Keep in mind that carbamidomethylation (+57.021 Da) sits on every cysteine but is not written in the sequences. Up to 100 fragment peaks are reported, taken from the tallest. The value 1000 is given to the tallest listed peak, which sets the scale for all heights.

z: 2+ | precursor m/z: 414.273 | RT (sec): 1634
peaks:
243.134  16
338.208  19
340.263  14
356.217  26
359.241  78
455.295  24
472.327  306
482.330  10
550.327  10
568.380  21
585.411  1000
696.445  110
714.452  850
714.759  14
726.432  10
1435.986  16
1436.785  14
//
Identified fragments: 359.24 -> y3 +LAR, 472.33 -> y4 +L, 585.41 -> y5 +I, 714.45 -> y6 +E, 243.13 -> b2 +IE, 356.22 -> b3 +I, 455.30 -> y4-NH3, 568.38 -> y5-NH3, 696.45 -> y6-H2O, 338.21 -> b3-H2O, 340.26 -> ILL internal
Call: IEILLAR
P(correct): 98%
Calculated monoisotopic mass: 826.5276 Da
Matched intensity: 97%
Backbone bonds with an ion: 4 of 6
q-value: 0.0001
Neutral mass: 826.531 Da
Order not fixed by the main ion series: L5-R7

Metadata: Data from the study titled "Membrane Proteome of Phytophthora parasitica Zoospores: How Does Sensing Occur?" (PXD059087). The sample was obtained from Phytophthora nicotianae. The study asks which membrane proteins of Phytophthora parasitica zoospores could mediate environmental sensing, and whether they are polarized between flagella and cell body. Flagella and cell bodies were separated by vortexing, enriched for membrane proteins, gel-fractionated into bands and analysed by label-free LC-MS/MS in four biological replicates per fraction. Experimental condition: material: zoospore flagella membrane fraction; time: zoospore stage; medium: V8 liquid medium, then 2% water agar for 7 days, zoospores released in water; extract: membrane-enriched (Mem-PER), SDS-PAGE gel band in-gel tryptic digest. enzyme=trypsin. Acquired on timsTOF Pro.